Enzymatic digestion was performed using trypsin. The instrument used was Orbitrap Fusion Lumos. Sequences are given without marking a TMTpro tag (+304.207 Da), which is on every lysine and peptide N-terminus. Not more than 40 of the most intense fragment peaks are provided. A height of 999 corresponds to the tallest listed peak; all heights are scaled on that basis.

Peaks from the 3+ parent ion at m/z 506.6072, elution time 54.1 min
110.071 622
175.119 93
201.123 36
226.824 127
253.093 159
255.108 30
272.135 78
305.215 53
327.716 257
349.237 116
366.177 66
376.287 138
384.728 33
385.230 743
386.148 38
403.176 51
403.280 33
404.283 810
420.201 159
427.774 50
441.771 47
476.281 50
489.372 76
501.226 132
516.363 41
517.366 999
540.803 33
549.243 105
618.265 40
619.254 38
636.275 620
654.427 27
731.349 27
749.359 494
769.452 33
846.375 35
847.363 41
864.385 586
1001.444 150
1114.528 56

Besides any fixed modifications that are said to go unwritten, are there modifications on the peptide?
No.

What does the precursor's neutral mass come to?
1516.800 Da, from (m/z − 1.00728) × 3.

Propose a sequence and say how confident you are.
VIHDISEMNR (confidence 99%)

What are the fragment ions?
175.119 y1
420.201 y3
549.243 y4
636.275 y5
749.359 y6
864.385 y7
1001.444 y8
501.226 y8^2
1114.528 y9
404.283 b1
517.366 b2
654.427 b3
327.716 b3^2
769.452 b4
385.230 b4^2
441.771 b5^2
272.135 y2-NH3
403.176 y3-NH3
618.265 y5-H2O
619.254 y5-NH3
731.349 y6-H2O
366.177 y6-H2O^2
846.375 y7-H2O
847.363 y7-NH3
476.281 b6-H2O^2
540.803 b7-H2O^2
376.287 a1
489.372 a2
201.123 internal IS
253.093 internal HD
110.071 immonium H
305.215 intact tag